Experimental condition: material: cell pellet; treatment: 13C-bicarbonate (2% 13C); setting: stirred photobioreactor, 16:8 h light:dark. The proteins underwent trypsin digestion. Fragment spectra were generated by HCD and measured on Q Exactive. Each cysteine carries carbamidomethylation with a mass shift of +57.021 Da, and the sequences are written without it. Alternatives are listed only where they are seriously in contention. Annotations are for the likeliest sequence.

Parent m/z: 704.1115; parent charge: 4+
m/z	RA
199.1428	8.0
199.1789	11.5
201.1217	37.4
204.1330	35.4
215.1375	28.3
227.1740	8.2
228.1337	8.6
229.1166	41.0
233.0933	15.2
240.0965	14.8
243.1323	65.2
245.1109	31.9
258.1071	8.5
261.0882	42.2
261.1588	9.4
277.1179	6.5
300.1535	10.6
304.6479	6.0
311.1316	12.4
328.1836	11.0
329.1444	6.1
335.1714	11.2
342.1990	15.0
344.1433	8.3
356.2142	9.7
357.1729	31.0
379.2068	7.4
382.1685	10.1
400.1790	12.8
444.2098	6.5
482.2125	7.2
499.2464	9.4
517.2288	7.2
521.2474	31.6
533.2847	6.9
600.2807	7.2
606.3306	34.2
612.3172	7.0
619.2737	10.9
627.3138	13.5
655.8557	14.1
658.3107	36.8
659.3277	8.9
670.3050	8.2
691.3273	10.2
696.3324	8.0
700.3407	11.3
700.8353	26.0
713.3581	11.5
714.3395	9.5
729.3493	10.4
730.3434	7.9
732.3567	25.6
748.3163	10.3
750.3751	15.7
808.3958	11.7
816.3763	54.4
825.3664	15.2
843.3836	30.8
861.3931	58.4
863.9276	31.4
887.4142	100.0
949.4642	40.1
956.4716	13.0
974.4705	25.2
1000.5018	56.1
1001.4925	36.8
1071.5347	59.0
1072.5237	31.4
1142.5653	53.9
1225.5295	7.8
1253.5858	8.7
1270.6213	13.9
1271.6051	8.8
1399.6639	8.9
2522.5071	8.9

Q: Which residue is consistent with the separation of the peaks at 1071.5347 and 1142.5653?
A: Delta = 71.0306; match: alanine (A) (residue mass 71.0371).

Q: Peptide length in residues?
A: Peptide length = 26 residues.

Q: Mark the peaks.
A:
204.13 y2
335.17 y3
521.25 y4
658.31 y5
729.35 y6
816.38 y7
887.41 y8
444.21 y8^2
1000.50 y9
1071.53 y10
1142.57 y11
1270.62 y12
1399.66 y13
700.34 y13^2
533.28 y15^3
863.93 y16^2
261.09 b2
619.27 b6
732.36 b7
861.39 b8
974.47 b9
400.18 y7-NH3^2
1253.59 y12-NH3
627.31 y12-NH3^2
691.33 y13-H2O^2
714.34 b7-H2O
843.38 b8-H2O
956.47 b9-H2O
233.09 a2
199.14 int VV
199.18 int II-CO
201.12 int EV-CO
215.14 int TL
227.17 int II
229.12 int EV
240.10 int EQ-H2O
243.13 int LE
258.11 int EQ
300.15 int GLE
311.13 int EQA-H2O
328.18 int EVV
329.14 int EQA
342.20 int IEV
356.21 int LEI
357.17 int VEQ
482.21 int SAHW

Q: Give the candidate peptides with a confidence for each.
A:
1. MESTLGLEIIEVVEQAAIASAHWMGK - 99%

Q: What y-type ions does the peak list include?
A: y2, y3, y4, y5, y6, y7, y8, y9, y10, y11, y12, y13, y15 and y16.

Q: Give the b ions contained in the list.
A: b2, b6, b7, b8 and b9.

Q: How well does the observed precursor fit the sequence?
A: The theoretical m/z is 704.1108, which gives an error of +1.0 ppm.

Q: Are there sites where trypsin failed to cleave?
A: No missed sites.